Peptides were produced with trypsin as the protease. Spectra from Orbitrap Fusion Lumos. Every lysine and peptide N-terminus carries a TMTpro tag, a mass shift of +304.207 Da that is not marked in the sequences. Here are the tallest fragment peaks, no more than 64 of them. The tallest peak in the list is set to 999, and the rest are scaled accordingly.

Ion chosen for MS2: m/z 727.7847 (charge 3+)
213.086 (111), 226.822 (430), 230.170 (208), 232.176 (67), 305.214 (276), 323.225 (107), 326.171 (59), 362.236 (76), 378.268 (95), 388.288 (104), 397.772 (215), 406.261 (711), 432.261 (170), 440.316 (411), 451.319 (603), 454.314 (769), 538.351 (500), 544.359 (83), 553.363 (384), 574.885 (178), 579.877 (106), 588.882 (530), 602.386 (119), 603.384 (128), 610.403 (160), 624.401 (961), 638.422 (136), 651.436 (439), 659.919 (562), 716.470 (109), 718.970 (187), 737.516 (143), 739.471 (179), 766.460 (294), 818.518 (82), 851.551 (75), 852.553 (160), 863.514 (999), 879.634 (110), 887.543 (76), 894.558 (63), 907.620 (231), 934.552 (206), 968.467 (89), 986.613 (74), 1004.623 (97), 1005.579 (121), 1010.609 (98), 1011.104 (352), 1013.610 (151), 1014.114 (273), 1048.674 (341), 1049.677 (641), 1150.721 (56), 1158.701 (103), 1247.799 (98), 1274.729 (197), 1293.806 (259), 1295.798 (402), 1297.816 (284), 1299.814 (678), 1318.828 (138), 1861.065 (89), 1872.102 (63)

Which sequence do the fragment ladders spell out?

The 3+ precursor ion, m/z 727.7847, has neutral mass 2180.332 Da.

y-ion ladder, read starting at the C-terminus, from H2O plus a proton (19.018):
y1 451.319: +432.301 = K(+304.21)
y2 538.351: +87.032 = S
y3 651.436: +113.085 = L/I
y4 766.460: +115.024 = D
y5 863.514: +97.054 = P
y6 934.552: +71.038 = A
y7 1005.579: +71.027 = A
y(n) 1274.729: +269.150 = a gap (residues unknown)
Last y ion to whole peptide (MH+): 906.61 = a gap (residues unknown)

The b ions, taken from the N-terminus, build up from a proton (1.007):
b1 737.516: +736.509 = K(+304.21) with the terminal +304.21
b3 907.620: +170.104 = a gap (could be A + V, or G + L/I, in either order)
b(n) 1247.799: +340.179 = a gap (residues unknown)
b(n) 1318.828: +71.029 = A

Combined: K{170.104}{269.150}AAPDLSK. These steps give only the mass of each gap. Mass does not tell L from I, so L stands for either.

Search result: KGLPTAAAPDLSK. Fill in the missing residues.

GL weighs 170.106, for the gap of 170.104.
PTA weighs 269.138, for the gap of 269.150.
Total: 2180.335 Da calculated, 2180.332 Da from the precursor.

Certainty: 0.99
Fragment matches: internal-PD = 213.086, cleaved tag = 305.214, internal-PDL = 326.171, b2++ = 397.772, y5++ = 432.261, y1+ = 451.319, b3++ = 454.314, y2+ = 538.351, b5-H2O++ = 544.359, b5++ = 553.363, b6-H2O++ = 579.877, b6++ = 588.882, b7++ = 624.401, y3+ = 651.436, b8++ = 659.919, b1+ = 737.516, y4+ = 766.460, y5+ = 863.514, a3+ = 879.634, b3+ = 907.620, y6+ = 934.552, y7+ = 1005.579, b7+ = 1247.799, y10+ = 1274.729, b8+ = 1318.828